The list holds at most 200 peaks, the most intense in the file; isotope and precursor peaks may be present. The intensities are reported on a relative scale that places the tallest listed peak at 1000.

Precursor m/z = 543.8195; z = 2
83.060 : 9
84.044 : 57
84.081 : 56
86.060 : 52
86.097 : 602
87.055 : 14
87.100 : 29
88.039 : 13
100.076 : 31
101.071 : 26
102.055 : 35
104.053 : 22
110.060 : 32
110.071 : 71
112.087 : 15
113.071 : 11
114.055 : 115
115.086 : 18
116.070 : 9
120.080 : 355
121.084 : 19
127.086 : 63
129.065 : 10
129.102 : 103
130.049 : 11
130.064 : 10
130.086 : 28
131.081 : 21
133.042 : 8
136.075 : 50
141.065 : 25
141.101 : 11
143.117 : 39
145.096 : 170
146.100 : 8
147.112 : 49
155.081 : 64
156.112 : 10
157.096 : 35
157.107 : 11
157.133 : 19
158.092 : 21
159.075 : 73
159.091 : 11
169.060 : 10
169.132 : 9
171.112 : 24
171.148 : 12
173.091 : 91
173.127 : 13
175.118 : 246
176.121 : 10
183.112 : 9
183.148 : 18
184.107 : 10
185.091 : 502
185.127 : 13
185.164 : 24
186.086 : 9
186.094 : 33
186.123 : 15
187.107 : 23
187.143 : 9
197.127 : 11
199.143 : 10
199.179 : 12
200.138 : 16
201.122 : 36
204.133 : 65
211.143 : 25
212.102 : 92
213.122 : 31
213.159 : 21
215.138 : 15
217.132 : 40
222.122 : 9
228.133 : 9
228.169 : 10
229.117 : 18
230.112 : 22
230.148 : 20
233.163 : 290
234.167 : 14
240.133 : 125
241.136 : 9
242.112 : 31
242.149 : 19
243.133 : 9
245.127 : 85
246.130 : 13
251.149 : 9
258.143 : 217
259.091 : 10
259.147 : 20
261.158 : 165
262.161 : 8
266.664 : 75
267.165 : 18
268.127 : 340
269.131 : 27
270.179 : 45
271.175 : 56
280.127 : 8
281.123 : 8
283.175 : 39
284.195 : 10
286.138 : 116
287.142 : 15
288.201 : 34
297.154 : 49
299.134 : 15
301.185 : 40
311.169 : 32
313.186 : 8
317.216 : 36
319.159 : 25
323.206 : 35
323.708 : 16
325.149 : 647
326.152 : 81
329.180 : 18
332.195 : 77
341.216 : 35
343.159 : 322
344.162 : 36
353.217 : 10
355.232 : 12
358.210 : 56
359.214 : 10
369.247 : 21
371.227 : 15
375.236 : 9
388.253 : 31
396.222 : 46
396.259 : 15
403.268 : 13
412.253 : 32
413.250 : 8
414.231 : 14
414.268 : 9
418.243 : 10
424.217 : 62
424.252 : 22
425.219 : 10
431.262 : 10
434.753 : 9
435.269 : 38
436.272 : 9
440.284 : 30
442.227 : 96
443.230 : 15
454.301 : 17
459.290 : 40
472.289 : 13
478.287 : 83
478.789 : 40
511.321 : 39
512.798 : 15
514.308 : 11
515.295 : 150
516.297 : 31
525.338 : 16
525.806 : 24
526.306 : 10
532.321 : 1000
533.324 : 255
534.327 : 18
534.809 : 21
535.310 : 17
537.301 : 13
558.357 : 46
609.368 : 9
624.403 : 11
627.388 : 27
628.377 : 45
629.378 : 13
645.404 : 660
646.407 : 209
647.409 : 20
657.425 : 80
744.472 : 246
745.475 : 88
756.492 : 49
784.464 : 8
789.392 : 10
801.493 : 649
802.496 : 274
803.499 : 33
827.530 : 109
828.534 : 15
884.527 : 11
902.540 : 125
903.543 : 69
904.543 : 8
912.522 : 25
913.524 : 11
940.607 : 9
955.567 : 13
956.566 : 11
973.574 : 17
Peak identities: 175.118 is y_1; 288.201 is y_2; 435.269 is y_3; 532.321 is y_4; 645.404 is y_5; 323.206 is y_5++; 744.472 is y_6; 801.493 is y_7; 902.540 is y_8; 973.574 is y_9; 114.055 is b_1; 185.091 is b_2; 286.138 is b_3; 343.159 is b_4; 442.227 is b_5; 912.522 is b_9; 157.107 is y_1-H2O; 158.092 is y_1-NH3; 271.175 is y_2-NH3; 418.243 is y_3-NH3; 514.308 is y_4-H2O; 515.295 is y_4-NH3; 628.377 is y_5-NH3; 784.464 is y_7-NH3; 884.527 is y_8-H2O; 955.567 is y_9-H2O; 478.287 is y_9-H2O++; 268.127 is b_3-H2O; 325.149 is b_4-H2O; 424.217 is b_5-H2O; 537.301 is b_6-H2O; 86.060 is a_1; 157.096 is a_2; 258.143 is a_3; 414.231 is a_5; 534.809 is p-H2O++; 131.081 is int(TG-CO); 141.065 is int(TG-H2O); 145.096 is int(AT-CO); 155.081 is int(AT-H2O); 159.075 is int(TG); 173.091 is int(AT); 183.148 is int(LP-CO); 185.164 is int(VL-CO); 211.143 is int(LP); 212.102 is int(ATG-H2O); 213.159 is int(VL); 217.132 is int(PF-CO); 230.112 is int(ATG); 233.163 is int(FI-CO); 245.127 is int(PF); 261.158 is int(FI); 270.179 is int(GVL); 329.180 is int(ATGV); 358.210 is int(LPF); 371.227 is int(TGVL); 86.097 is L/I immonium; 112.087 is R-NH3 immonium; 120.080 is F immonium; 87.100 is L/I immonium 13C; 121.084 is F immonium 13C; 146.100 is int(AT-CO) 13C; 176.121 is y_1 13C; 234.167 is int(FI-CO) 13C; 246.130 is int(PF) 13C; 259.147 is a_3 13C; 262.161 is int(FI) 13C; 269.131 is b_3-H2O 13C; 287.142 is b_3 13C; 323.708 is y_5++ 13C; 326.152 is b_4-H2O 13C; 344.162 is b_4 13C; 359.214 is int(LPF) 13C; 425.219 is b_5-H2O 13C; 436.272 is y_3 13C; 443.230 is b_5 13C; 478.789 is y_9-H2O++ 13C; 516.297 is y_4-NH3 13C; 533.324 is y_4 13C; 534.327 is y_4 13C2; 535.310 is p-H2O++ 13C; 629.378 is y_5-NH3 13C; 646.407 is y_5 13C; 647.409 is y_5 13C2; 745.475 is y_6 13C; 802.496 is y_7 13C; 803.499 is y_7 13C2; 903.543 is y_8 13C; 904.543 is y_8 13C2; 913.524 is b_9 13C; 956.566 is y_9-H2O 13C
Sequences that fit:
1. [Acetyl]-AATGVLPFIR [0.99]
Chemical formula: C51H83N13O13
Calculated mass: 1085.6233 Da
Matched intensity: 78%
Backbone bonds with an ion: 9 of 9
Protein match: Protein flightless-1 homolog (FLII, A0A671WMV3)
Organism: Sparus aurata
Neutral mass: 1085.624 Da

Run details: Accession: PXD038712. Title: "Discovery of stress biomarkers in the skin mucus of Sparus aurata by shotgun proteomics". The biological material was derived from Sparus aurata. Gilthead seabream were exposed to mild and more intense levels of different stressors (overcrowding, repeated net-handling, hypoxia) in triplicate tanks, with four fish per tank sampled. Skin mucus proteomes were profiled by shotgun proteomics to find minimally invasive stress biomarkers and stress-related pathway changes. Sample conditions: material: skin mucus; treatment: hypoxia. The proteins were cleaved with trypsin. The mass spectrometer was Q Exactive.